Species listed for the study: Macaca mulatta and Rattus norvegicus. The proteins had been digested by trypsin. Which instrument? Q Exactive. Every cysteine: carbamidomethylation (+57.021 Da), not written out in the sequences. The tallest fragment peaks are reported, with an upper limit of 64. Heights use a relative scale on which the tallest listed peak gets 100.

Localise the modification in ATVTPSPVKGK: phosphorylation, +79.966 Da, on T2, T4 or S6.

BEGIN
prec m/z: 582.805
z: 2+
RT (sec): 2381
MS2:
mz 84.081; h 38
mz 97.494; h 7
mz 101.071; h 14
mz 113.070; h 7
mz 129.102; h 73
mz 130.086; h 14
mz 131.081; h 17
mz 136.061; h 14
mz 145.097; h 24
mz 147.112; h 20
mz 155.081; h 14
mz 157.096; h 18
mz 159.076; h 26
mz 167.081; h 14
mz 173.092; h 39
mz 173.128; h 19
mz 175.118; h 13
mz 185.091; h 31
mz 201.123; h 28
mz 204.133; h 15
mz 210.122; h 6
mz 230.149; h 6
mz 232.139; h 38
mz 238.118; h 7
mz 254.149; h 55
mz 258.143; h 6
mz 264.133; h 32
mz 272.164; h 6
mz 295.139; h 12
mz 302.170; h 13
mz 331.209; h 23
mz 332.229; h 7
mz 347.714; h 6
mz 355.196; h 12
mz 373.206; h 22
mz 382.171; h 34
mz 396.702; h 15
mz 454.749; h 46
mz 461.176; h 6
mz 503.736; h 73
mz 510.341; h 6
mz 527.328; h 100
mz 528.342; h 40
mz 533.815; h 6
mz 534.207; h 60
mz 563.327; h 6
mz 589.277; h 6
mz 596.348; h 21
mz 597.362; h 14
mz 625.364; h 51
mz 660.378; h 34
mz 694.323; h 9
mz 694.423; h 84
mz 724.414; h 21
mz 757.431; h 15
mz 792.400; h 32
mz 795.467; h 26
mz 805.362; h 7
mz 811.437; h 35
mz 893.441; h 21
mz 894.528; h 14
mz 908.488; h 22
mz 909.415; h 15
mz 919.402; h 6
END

The observation of b4 at 373.206, y7 2+ at 396.702 and y7 at 792.400 is consistent with S6 and inconsistent with T4. The fragment evidence, b2 at 173.092, b4 at 373.206 and y7 at 792.400, agrees with S6 but not with T2. The modification is located at S6, i.e. ATVTPS[Phospho]PVKGK.

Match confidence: secure, 99%
Assignments: 84.081 [K-NH3 immonium], 129.102 [y1-H2O], 130.086 [y1-NH3], 145.097 [a2], 147.112 [y1], 155.081 [b2-H2O], 173.092 [b2], 204.133 [y2], 254.149 [b3-H2O], 272.164 [b3], 302.170 [internal TVT], 332.229 [y3], 347.714 [y7-H3PO4 2+], 355.196 [b4-H2O], 373.206 [b4], 396.702 [y7 2+], 461.176 [internal PS[Phospho]PV], 528.342 [y5], 533.815 [precursor-H3PO4 2+], 597.362 [y6-H3PO4], 694.423 [y7-H3PO4], 792.400 [y7], 795.467 [y8-H3PO4], 893.441 [y8], 894.528 [y9-H3PO4]